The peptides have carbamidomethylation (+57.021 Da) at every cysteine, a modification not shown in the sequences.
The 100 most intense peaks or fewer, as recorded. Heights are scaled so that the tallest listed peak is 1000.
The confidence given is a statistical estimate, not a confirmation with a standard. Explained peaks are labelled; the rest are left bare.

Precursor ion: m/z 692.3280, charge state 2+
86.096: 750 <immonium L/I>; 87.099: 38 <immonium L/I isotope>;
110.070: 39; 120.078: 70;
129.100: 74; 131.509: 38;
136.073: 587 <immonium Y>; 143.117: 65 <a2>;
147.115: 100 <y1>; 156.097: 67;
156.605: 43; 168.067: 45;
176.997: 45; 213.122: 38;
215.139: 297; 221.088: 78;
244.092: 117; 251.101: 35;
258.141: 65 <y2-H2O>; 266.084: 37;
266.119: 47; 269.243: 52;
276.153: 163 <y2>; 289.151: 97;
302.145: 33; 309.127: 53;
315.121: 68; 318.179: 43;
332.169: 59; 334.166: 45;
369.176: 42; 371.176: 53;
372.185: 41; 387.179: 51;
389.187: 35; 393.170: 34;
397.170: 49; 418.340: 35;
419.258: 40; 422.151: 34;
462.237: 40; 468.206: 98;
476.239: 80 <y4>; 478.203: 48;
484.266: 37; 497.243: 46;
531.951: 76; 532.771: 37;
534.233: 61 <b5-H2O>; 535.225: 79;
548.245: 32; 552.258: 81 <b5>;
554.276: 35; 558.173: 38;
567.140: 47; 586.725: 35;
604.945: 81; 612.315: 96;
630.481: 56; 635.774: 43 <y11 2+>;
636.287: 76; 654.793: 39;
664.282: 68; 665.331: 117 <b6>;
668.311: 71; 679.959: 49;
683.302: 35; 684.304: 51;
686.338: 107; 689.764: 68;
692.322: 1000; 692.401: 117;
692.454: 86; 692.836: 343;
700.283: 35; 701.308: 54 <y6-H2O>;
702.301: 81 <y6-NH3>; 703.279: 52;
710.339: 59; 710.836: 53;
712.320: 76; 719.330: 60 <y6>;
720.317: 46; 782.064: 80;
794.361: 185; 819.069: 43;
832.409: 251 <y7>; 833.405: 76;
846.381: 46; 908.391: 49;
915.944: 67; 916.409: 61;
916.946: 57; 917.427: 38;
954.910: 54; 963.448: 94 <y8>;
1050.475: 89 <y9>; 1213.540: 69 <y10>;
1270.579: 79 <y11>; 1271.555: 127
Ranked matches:
1. IGYSMIQDAEEK (99%)
Modified residues: none | Formula: C59H94N14O22S | Error: +1.9 ppm | Intensity explained: 32% | Bond coverage: 9 of 11 | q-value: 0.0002 | Order not shown by the fragments: Q7-D8, A9-E10

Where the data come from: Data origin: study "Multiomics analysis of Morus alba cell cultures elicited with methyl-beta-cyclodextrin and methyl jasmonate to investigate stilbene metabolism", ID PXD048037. Sample from Morus alba. Sample details: material: suspension culture cells; extract: total protein, phenol extraction, tryptic digest; time: 72 h. The digestion used trypsin. The instrument in this experiment was 6550 iFunnel Q-TOF LC/MS; ions were fragmented by CID.